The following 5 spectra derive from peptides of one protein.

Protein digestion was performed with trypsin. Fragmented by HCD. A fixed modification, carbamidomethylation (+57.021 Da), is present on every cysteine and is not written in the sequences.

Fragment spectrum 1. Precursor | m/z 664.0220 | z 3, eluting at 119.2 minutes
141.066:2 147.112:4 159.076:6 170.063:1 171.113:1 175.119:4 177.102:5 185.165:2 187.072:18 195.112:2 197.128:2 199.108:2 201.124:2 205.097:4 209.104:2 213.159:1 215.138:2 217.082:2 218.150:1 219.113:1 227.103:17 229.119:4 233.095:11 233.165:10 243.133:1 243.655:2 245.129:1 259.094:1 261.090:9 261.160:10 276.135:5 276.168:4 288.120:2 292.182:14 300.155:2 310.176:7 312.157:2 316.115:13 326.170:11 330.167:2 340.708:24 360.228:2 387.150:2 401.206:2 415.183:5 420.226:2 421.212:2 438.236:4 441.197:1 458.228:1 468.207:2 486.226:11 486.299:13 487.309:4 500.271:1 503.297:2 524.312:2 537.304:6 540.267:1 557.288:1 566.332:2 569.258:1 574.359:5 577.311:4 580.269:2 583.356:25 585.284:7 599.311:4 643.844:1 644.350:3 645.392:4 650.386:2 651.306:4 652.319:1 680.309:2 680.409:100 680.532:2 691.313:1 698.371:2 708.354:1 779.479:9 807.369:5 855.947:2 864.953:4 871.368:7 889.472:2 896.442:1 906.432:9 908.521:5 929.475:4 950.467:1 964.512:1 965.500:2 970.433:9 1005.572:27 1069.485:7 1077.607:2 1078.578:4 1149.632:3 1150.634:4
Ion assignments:
  175.119 y1 +R
  276.168 y2 +T
  486.299 y4 +PI
  243.655 y4^2+
  583.356 y5 +P
  292.182 y5^2+
  680.409 y6 +P
  340.708 y6^2+
  779.479 y7 +V
  908.521 y8 +E
  1005.572 y9 +P
  187.072 b2 +GE
  316.115 b3 +E
  415.183 b4 +V
  585.284 b6 +AV
  698.371 b7 +L
  566.332 y5-NH3
  468.207 b5-H2O
  896.442 b9-H2O
  159.076 a2
  288.120 a3
  171.113 int. VA
  185.165 int. VL-CO
  195.112 int. PP
  197.128 int. VP
  199.108 int. PE-CO
  201.124 int. EV-CO
  213.159 int. VL
  215.138 int. LT
  217.082 int. TD
  227.103 int. PE
  229.119 int. EV
  259.094 int. EE
  300.155 int. EVA
  312.157 int. LTD-H2O
  326.170 int. PEV
  330.167 int. LTD
  401.206 int. LTDA
Putative peptide: GEEVAVLTDAPEVPPPITR
Certainty: firm, 99%
Probable co-eluting peptide: MEELEAHAIENAIVQYK (3+), giving y1 147.112, b2 261.090, y2 310.176, y3 438.236, y4 537.304, y5 650.386, y8 964.512

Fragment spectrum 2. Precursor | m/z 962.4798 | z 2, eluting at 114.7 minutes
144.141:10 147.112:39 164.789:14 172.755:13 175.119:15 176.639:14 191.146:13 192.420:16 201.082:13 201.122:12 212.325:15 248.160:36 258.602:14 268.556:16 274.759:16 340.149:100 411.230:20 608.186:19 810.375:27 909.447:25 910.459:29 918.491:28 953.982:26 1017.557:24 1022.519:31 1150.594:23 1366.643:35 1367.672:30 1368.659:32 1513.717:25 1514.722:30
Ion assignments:
  147.112 y1 +K
  248.160 y2 +T
  411.230 y3 +Y
  810.375 b6
  909.447 b7 +V
  1022.519 b8 +L
  1150.594 b9 +Q
  1366.643 b11 +SE
  1513.717 b12 +F
  953.982 precursor-NH3^2+
  1514.722 b12 isotope
Putative peptide: VDREFYVLQSEFYTK
Certainty: firm, 99%

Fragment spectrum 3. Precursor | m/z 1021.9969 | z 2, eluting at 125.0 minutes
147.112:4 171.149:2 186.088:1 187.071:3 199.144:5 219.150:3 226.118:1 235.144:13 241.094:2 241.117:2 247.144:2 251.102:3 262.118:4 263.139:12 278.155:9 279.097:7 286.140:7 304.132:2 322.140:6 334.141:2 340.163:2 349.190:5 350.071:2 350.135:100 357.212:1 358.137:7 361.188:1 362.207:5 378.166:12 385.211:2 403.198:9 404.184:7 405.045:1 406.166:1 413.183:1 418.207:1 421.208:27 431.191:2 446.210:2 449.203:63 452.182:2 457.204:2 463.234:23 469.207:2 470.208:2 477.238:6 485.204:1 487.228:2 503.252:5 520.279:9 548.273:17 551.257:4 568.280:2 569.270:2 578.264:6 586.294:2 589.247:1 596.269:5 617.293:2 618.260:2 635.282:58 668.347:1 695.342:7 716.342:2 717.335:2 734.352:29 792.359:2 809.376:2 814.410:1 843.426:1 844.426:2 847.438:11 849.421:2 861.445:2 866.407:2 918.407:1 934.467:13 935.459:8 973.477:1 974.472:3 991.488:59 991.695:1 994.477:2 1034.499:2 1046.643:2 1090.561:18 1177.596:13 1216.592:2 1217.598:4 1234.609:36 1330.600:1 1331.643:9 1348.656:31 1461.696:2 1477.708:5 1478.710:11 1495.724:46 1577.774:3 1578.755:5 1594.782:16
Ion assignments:
  147.112 y1 +K
  278.155 y2 +M
  349.190 y3 +A
  463.234 y4 +N
  578.264 y5 +D
  635.282 y6 +G
  734.352 y7 +V
  847.438 y8 +L
  934.467 y9 +S
  991.488 y10 +G
  1090.561 y11 +V
  1177.596 y12 +S
  1234.609 y13 +G
  1348.656 y14 +N
  1495.724 y15 +F
  1594.782 y16 +V
  187.071 b2 +AD
  350.135 b3 +Y
  449.203 b4 +V
  548.273 b5 +V
  695.342 b6 +F
  809.376 b7 +N
  866.407 b8 +G
  446.210 y4-NH3
  618.260 y6-NH3
  716.342 y7-H2O
  973.477 y10-H2O
  974.472 y10-NH3
  1216.592 y13-H2O
  1217.598 y13-NH3
  1331.643 y14-NH3
  1477.708 y15-H2O
  1478.710 y15-NH3
  1577.774 y16-NH3
  431.191 b4-H2O
  792.359 b7-NH3
  1034.499 b10-H2O
  322.140 a3
  421.208 a4
  520.279 a5
  171.149 int. VV-CO
  186.088 int. NA
  199.144 int. VV
  219.150 int. VF-CO
  235.144 int. YV-CO
  247.144 int. VF
  251.102 int. DY-CO
  262.118 int. FN
  263.139 int. YV
  279.097 int. DY
  357.212 int. VGSL
  358.137 int. GDNA
  361.188 int. VFN
  362.207 int. YVV
  378.166 int. DYV
  385.211 int. LVGD
  418.207 int. VFNG
  477.238 int. DYVV
Putative peptide: ADYVVFNGSVGSLVGDNAMK
Certainty: firm, 99%

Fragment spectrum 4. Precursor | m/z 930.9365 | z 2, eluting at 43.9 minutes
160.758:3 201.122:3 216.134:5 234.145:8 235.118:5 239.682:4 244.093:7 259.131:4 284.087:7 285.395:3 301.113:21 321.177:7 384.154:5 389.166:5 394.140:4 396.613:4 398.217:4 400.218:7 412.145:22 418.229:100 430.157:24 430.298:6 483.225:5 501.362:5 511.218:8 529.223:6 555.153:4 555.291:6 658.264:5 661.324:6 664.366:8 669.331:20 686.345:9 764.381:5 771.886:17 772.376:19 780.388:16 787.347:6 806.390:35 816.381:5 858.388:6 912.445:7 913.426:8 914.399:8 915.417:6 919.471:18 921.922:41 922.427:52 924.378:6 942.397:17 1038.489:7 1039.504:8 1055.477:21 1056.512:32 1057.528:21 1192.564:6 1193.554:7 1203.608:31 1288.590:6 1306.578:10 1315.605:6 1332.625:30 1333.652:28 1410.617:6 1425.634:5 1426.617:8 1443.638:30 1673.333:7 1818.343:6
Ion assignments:
  234.145 y2 +SK
  321.177 y3 +S
  418.229 y4 +P
  555.291 y5 +H
  669.331 y6 +N
  806.390 y7 +H
  919.471 y8 +L
  1203.608 y10 +FH
  780.388 y13^2+ +QVE
  430.157 b4
  529.223 b5 +V
  658.264 b6 +E
  942.397 b8 +FH
  1055.477 b9 +L
  1306.578 b11 +HN
  1443.638 b12 +H
  216.134 y2-H2O
  400.218 y4-H2O
  1039.504 y9-NH3
  1315.605 y11-NH3
  284.087 b3-H2O
  412.145 b4-H2O
  511.218 b5-H2O
  924.378 b8-H2O
  1425.634 b12-H2O
  1426.617 b12-NH3
  914.399 a8
  921.922 precursor-H2O^2+
  922.427 precursor-NH3^2+
  235.118 int. HP
  244.093 int. DQ
  301.113 int. GDQ
  389.166 int. HNH
  398.217 int. FHL
Putative peptide: EGDQVEFHLHNHPSSK
Certainty: firm, 99%

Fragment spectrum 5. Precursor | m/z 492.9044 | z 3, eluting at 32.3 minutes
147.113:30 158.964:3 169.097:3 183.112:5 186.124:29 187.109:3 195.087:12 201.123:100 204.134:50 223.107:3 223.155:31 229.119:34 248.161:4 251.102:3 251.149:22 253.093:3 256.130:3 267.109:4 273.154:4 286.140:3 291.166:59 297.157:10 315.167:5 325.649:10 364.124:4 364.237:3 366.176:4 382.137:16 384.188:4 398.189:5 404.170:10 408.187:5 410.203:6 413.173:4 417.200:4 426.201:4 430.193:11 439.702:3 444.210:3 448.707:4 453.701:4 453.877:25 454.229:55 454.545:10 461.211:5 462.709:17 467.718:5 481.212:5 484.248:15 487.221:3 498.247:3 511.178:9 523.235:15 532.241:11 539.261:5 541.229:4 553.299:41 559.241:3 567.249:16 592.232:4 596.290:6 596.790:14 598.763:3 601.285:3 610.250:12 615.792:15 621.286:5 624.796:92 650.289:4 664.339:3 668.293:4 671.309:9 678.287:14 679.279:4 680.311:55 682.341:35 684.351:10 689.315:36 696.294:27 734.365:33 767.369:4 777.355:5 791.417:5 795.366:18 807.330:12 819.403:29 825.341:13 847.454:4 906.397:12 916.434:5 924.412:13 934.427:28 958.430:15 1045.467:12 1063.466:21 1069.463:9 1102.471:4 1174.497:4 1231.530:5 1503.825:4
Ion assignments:
  147.113 y1 +K
  204.134 y2 +G
  291.166 y3 +S
  454.229 y4 +Y
  553.299 y5 +V
  682.341 y6 +E
  819.403 y7 +H
  410.203 y7^2+
  934.427 y8 +D
  467.718 y8^2+
  1063.466 y9 +E
  532.241 y9^2+
  596.290 y10^2+ +K
  624.796 y11^2+ +G
  689.315 y12^2+ +E
  229.119 b2 +VE
  286.140 b3 +G
  795.366 b7
  398.189 b7^2+
  924.412 b8 +E
  462.709 b8^2+
  186.124 y2-H2O
  187.109 y2-NH3
  273.154 y3-H2O
  1045.467 y9-H2O
  523.235 y9-H2O^2+
  615.792 y11-H2O^2+
  680.311 y12-H2O^2+
  777.355 b7-H2O
  906.397 b8-H2O
  453.701 b8-H2O^2+
  201.123 a2
  767.369 a7
  223.107 int. YS-CO
  251.102 int. YS
  253.093 int. DH
  267.109 int. HE
  297.157 int. EGK-H2O
  315.167 int. EGK
  364.124 int. EDH-H2O
  366.176 int. HEV
  382.137 int. EDH
  430.193 int. GKED
  444.210 int. EGKE
  511.178 int. EDHE
Putative peptide: VEGKEDHEVYSGK
Certainty: firm, 99%

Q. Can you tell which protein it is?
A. Copper-containing nitrite reductase (B9G79_06270, A0A1Z3N6X4, Bdellovibrio bacteriovorus).

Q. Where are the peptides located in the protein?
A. GEEVAVLTDAPEVPPPITR (30-48), EGDQVEFHLHNHPSSK (91-106), VDREFYVLQSEFYTK (178-192), ADYVVFNGSVGSLVGDNAMK (213-232), VEGKEDHEVYSGK (320-332).

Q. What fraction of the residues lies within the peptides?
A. Covered residues: 83/471 (18%).